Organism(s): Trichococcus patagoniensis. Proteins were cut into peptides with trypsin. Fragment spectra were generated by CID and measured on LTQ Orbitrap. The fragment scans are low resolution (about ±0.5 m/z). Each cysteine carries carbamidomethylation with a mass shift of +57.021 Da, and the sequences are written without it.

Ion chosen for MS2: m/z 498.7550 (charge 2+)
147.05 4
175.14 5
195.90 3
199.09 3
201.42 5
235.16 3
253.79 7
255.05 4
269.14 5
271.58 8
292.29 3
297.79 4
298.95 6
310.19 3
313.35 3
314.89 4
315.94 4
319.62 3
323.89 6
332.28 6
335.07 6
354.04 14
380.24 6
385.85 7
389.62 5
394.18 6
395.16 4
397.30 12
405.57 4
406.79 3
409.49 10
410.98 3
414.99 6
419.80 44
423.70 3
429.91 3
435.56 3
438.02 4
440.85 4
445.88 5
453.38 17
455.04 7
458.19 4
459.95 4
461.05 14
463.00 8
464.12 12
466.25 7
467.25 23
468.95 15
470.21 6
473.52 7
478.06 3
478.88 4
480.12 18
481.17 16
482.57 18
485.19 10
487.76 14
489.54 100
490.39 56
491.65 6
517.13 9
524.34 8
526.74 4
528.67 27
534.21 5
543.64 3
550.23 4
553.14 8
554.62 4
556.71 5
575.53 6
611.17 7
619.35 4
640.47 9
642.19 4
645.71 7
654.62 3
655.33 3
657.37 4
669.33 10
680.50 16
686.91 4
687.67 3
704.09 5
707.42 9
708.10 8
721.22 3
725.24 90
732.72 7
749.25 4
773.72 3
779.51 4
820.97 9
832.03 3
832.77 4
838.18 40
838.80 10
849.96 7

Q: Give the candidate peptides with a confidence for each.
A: GTINSDVYK
Confidence in the match: 99%

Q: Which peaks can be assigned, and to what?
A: {"310.19": "y2", "409.49": "y3", "419.80": "y7++", "489.54": "precursor-H2O++", "524.34": "y4", "669.33": "b7-H2O", "707.42": "y6-H2O", "725.24": "y6", "838.18": "y7"}

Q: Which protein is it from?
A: Glutamate racemase (murI, A0A2T5IKJ9), residues 119 to 127.

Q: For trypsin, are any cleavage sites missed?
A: Count: 0.